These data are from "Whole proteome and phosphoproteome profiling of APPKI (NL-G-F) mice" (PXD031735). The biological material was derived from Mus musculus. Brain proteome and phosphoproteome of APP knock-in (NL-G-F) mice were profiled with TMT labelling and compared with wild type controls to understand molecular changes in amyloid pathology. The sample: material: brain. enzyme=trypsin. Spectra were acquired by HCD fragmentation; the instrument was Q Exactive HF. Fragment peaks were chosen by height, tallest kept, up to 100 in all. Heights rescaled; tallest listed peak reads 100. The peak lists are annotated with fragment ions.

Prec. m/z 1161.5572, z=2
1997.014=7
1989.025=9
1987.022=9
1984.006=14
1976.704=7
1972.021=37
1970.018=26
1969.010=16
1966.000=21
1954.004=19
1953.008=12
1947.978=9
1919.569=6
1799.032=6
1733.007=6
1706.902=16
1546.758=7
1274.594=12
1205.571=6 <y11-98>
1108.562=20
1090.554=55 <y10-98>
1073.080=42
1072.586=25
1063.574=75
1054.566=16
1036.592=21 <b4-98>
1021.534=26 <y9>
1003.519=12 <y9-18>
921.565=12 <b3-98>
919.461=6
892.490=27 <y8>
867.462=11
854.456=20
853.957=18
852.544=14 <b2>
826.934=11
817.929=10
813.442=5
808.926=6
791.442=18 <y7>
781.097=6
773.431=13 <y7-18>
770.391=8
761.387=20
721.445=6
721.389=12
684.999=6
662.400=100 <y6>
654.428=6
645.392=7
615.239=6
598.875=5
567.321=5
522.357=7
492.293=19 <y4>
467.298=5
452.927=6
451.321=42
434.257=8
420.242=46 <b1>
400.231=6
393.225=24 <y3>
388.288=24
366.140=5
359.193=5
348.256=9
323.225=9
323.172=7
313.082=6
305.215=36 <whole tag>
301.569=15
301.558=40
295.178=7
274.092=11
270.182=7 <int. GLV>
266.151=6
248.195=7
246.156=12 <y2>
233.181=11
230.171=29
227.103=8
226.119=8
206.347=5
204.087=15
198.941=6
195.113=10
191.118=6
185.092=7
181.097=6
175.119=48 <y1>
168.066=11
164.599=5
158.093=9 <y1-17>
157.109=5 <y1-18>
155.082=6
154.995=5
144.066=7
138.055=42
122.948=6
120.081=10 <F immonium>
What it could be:
- [TMTpro]-DK[TMTpro]S[Phospho]DS[Phospho]ETEGLVFAR - probable
Elemental formula: C81[13C]14H156N20[15N]4O38P2 | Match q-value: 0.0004 | Source protein: Erythrocyte membrane protein band 4.1 like 1 (Epb41l1, E9PV14) | Location: 1323-1336 | Protein's organism: Mus musculus | Neutral mass: 2321.100 Da | Residues the ladder does not order: S3-S5, G9-L10